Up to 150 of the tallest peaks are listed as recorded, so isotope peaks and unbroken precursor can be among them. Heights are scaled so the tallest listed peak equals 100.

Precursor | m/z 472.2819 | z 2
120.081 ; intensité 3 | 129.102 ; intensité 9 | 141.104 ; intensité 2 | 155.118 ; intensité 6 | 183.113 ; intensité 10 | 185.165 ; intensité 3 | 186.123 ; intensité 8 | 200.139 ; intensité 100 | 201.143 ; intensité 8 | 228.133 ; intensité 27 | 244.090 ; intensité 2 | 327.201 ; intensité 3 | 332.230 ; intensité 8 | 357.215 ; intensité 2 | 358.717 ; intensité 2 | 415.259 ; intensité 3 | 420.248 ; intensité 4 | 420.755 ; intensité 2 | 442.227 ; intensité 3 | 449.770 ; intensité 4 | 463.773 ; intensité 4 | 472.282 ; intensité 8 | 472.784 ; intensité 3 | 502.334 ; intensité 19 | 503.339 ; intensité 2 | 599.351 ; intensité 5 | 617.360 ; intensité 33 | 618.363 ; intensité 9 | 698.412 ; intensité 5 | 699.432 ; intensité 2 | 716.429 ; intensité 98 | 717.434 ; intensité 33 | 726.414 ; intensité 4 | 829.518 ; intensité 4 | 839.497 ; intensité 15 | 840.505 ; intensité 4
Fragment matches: 332.230 is y3+ +GKK, 502.334 is y5+ +GL, 617.360 is y6+ +D, 716.429 is y7+ +V, 358.717 is y7++, 829.518 is y8+ +I, 415.259 is y8++, 228.133 is b2+ +NI, 327.201 is b3+ +V, 442.227 is b4+ +D, 129.102 is y1-H2O+, 599.351 is y6-H2O+, 698.412 is y7-H2O+, 200.139 is a2+, 463.773 is parent-NH3++, 472.282 is parent++, 186.123 is int(GK), 201.143 is a2+ isotope, 472.784 is parent++ isotope, 503.339 is y5+ isotope, 618.363 is y6+ isotope, 717.434 is y7+ isotope
Hits:
1) NIVDGLGKK (high, 99%)
Calculated mass: 942.5498 Da
Precursor mass error: -0.6 ppm
Source protein: Formate--tetrahydrofolate ligase (fhs, A0A4P9C900)
Position in protein: 177-185
Organism: Eubacterium maltosivorans
Observed mass: 942.549 Da
Order taken from the database: G5-L6, G7-K9

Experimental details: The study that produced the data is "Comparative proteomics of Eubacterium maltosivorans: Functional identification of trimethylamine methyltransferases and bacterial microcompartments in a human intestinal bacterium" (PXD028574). The sample under study is from Eubacterium maltosivorans. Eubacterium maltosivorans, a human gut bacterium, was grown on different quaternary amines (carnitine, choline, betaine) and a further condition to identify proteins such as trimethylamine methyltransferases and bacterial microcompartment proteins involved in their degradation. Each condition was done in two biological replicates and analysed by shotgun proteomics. The protease here was trypsin. Instrument: Orbitrap Exploris 480, HCD.